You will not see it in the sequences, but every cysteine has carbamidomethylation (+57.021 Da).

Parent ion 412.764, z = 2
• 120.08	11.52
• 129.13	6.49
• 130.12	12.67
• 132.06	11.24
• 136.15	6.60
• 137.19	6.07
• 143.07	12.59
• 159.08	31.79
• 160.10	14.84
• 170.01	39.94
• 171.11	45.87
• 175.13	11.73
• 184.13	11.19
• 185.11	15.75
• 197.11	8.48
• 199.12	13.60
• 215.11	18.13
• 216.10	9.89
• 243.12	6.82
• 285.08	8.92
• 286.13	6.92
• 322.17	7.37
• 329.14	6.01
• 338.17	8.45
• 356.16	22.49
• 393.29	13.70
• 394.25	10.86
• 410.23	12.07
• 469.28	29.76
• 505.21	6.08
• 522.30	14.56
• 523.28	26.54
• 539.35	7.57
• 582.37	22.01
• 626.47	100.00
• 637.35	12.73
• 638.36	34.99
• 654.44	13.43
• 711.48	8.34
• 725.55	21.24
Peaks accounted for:
171.11	a2
185.11	y1
199.12	b2
393.29	y3-H2O
522.30	y4-NH3
539.35	y4
626.47	y5
725.55	y6
Matches:
  VVSQLIR[Label:13C(6)15N(4)] (60%)
  VVSQLLR[Label:13C(6)15N(4)] (35%)
Precursor neutral mass: 823.513 Da

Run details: Sample organism: Homo sapiens. The sample: strain: HEK293 Flp-In T-REx; material: whole cell lysate; medium: SILAC DMEM high glucose with 10% dialyzed FBS; time: 72 h after siRNA transfection; silac mix: TRABD siRNA versus non-targeting siRNA. Proteolysis was carried out with trypsin. Spectra were recorded on Orbitrap Ascend using HCD fragmentation. Expect fragment mass errors of up to 0.5 m/z.